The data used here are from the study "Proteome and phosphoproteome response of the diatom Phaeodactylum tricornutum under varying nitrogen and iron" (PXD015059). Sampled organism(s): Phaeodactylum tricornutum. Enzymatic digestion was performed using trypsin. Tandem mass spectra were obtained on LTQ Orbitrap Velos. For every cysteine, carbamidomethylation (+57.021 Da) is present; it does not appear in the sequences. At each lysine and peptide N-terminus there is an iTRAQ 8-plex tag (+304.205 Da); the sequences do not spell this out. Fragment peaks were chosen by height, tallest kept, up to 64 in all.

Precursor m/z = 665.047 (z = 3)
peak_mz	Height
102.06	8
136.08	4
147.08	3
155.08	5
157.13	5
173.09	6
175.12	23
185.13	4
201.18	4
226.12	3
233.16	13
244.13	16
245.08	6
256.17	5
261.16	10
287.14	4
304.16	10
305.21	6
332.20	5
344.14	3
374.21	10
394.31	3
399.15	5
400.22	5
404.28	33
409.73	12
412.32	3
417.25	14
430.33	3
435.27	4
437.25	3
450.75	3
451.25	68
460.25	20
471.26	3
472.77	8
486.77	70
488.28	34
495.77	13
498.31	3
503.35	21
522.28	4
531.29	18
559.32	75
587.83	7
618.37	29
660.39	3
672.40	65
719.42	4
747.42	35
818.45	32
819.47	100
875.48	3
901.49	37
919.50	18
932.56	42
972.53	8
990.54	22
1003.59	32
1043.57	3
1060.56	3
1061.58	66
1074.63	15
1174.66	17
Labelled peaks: y1 at 175.12; y2 at 304.16; y3 at 417.25; y4 at 488.28; y5 at 559.32; y6 at 672.40; y7 at 819.47; y8 at 932.56; y9 at 1003.59; y10 at 1074.63; b1 at 404.28; b2 at 503.35; b3 at 618.37; b4 at 747.42; b5 at 818.45; b6 at 919.50; b7 at 990.54; b8 at 1061.58; b9 at 1174.66; y2-NH3 at 287.14; y3-NH3 at 400.22; y4-NH3 at 471.26; b6-H2O at 901.49; b7-H2O at 972.53; b8-H2O at 1043.57; AT-H2O internal at 155.08; AL-CO internal at 157.13; AT internal at 173.09; AL internal at 185.13; ATA-H2O internal at 226.12; LF-CO internal at 233.16; ATA internal at 244.13; DE internal at 245.08; AAL internal at 256.17; LF internal at 261.16; ALF internal at 332.20; VDE internal at 344.14; E immonium at 102.06
Peptide: VVDEATAALFLAALER (confident)
Calculated monoisotopic mass: 1992.1198 Da
Cleavages seen: 15 of 15
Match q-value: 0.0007
Organism: Phaeodactylum tricornutum
Precursor neutral mass: 1992.119 Da
Stretches of unproven order: none